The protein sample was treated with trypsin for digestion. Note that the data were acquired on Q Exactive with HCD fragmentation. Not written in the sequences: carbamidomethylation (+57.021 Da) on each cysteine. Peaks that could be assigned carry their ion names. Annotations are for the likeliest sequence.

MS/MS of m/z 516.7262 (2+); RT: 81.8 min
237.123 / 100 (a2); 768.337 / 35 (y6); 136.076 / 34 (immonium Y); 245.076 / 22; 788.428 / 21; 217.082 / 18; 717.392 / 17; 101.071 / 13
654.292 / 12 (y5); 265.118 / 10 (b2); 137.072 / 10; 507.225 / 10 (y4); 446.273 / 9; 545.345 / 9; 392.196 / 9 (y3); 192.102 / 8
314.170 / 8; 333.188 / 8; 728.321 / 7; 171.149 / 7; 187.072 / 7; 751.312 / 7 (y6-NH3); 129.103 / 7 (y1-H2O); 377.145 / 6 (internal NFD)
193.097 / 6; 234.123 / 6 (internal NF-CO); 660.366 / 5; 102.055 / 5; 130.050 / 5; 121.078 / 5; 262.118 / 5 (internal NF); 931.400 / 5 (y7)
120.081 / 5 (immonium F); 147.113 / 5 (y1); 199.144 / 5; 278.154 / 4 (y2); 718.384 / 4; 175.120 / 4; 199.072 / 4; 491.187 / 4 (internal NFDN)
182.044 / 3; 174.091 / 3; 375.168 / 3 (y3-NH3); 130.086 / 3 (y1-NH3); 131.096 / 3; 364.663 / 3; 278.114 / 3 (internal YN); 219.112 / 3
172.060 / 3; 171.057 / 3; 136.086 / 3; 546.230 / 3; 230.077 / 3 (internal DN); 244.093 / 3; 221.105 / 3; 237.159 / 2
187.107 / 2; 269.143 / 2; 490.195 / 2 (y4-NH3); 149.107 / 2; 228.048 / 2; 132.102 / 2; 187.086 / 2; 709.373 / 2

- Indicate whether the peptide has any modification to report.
  No, none to report.

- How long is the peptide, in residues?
  Residue count: 8.

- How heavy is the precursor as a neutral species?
  The expression (m/z − 1.00728) × 2 evaluates to 1031.438 Da.

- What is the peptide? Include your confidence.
  TYNFDNMK
Assignment confidence: confident
Close rivals: n/a

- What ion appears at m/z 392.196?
  At m/z 392.196 the ion is y3, which denotes the last 3 residues (NMK), charge 1+.

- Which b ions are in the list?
  b2.

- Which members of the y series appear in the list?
  y1, y2, y3, y4, y5, y6 and y7.